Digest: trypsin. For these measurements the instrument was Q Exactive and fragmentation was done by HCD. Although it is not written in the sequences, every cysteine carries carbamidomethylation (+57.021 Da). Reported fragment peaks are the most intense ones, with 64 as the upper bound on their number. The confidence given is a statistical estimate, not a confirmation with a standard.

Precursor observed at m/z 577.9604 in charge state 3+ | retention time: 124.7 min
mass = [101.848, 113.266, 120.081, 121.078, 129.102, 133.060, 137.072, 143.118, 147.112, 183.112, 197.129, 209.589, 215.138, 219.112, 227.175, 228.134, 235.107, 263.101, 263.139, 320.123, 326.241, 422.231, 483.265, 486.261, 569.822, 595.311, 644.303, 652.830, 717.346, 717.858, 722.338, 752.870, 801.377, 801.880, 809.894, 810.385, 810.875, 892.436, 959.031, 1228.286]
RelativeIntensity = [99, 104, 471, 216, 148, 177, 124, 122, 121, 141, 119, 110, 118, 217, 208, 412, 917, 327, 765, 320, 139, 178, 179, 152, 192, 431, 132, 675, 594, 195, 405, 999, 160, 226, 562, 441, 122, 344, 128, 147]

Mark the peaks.
imm. F	120.081
int(AF)	219.112
b2	228.134
y8^2	422.231
y5	483.265
y9^2	486.261
y11^2	595.311
y12-NH3^2	644.303
y12^2	652.830
y13^2	717.346
y14^2	752.870
y15-NH3^2	801.377
y15-NH3^2+i	801.880
y15^2	809.894

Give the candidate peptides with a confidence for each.
INAEDAFQGFRPGPGR
Posterior probability: 99%

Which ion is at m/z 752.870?
What appears at m/z 752.870 is y14^2, namely the last 14 residues (AEDAFQGFRPGPGR), charge 2+.

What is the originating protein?
Biotin carboxylase (LOC112276517, A0A2K1IFI4), residues 423 to 438 (shared; other genes: 2).

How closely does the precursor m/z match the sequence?
Theory gives m/z 577.9569; the error is then +6.1 ppm.